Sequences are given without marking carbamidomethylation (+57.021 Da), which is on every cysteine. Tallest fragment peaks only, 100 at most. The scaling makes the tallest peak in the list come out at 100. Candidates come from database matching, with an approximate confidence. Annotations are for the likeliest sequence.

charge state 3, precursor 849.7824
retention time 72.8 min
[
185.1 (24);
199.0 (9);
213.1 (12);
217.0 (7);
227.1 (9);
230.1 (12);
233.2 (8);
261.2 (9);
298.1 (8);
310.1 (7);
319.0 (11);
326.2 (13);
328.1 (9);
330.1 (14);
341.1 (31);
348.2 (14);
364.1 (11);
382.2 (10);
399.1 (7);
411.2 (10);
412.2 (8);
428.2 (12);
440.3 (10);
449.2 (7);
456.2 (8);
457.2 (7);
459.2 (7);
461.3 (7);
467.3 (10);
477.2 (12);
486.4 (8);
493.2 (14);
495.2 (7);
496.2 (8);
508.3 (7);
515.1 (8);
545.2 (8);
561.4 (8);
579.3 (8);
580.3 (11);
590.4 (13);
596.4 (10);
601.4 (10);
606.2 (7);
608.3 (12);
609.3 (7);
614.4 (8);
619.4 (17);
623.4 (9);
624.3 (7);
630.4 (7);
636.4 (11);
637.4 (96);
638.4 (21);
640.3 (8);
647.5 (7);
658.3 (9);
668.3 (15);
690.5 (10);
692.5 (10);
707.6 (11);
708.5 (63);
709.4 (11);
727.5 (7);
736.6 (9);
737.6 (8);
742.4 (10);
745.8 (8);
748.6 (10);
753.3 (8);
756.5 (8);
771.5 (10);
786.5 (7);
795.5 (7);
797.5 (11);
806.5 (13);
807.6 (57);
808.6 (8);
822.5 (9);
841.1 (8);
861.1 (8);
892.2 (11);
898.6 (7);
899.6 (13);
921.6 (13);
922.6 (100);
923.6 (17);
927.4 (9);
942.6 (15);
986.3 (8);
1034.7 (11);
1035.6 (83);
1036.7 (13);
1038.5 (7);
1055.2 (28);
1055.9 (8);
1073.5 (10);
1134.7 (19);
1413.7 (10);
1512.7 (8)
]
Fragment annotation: {"922.6": "y(8)", "637.4": "y(5)", "1035.6": "y(9)", "708.5": "y(6)", "807.6": "y(7)", "185.1": "y(1)", "638.4": "y(5) iso1", "1134.7": "y(10)", "923.6": "y(8) iso1", "619.4": "y(5)-H2O", "348.2": "b(3)", "330.1": "b(3)-H2O", "1036.7": "y(9) iso1", "590.4": "b(5)-H2O", "899.6": "b(7)", "477.2": "b(4)-H2O", "608.3": "b(5)", "707.6": "b(12)++", "709.4": "y(6) iso1", "580.3": "a(5)", "467.3": "a(4)", "1073.5": "b(9)", "411.2": "y(3)", "771.5": "b(6)", "1413.7": "b(12)", "261.2": "b(2)", "233.2": "a(2)", "808.6": "y(7) iso1", "753.3": "b(6)-H2O", "1512.7": "b(13)", "495.2": "b(4)"}
Call: LFSFLYQSSPDQVIDVAPELLR[Label:13C(6)15N(4)]
Confidence: 99%
PTMs: a heavy SILAC label on R22; Formula: C112[13C]6H181N23[15N]4O35; Monoisotopic mass: 2546.3296 Da; Error: -1.7 ppm; Bond coverage: 15 of 21; From protein: Importin-4 (IPO4, Q8TEX9); Residues: 1004-1025; Order not fixed by the main ion series: L1-F2, P10-Q12, P18-E19

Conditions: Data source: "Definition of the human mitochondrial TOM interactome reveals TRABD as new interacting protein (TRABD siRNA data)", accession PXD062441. In terms of species, the sample is from Homo sapiens. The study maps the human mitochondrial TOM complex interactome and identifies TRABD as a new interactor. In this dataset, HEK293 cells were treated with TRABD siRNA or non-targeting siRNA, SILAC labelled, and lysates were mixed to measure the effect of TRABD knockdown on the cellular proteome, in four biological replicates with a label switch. Experimental condition: strain: HEK293 Flp-In T-REx; material: whole cell lysate; medium: SILAC DMEM high glucose with 10% dialyzed FBS; time: 72 h after siRNA transfection; silac mix: TRABD siRNA versus non-targeting siRNA. Proteins were subjected to digestion with trypsin. Instrument: Orbitrap Ascend; fragmentation: HCD. MS2 resolution: low (0.5 m/z tolerance).